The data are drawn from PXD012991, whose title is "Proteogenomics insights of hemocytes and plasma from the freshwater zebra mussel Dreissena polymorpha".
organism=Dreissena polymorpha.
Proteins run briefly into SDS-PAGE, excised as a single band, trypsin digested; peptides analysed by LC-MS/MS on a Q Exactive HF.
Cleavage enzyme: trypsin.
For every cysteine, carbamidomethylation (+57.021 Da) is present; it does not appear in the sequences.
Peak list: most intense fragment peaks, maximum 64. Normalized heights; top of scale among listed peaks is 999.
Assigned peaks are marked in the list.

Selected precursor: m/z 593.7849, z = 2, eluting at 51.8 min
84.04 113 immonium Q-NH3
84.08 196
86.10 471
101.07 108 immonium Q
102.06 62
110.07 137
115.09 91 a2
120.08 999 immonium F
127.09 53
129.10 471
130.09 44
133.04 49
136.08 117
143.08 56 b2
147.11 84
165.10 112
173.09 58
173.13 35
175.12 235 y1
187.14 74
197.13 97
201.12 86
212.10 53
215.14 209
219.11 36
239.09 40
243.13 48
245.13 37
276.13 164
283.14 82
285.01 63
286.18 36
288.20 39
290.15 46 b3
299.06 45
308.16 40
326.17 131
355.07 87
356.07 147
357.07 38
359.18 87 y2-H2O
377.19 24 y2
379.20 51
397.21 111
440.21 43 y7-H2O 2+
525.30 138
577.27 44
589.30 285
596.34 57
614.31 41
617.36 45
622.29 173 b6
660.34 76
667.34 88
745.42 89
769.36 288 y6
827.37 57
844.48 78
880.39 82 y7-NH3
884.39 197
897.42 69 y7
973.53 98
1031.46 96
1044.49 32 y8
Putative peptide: AAFQFGSTW(ox)R - probable
Modifications: oxidation on W9
Monoisotopic mass: 1185.5567 Da
Precursor mass error: -1.2 ppm
Intensity explained: 33%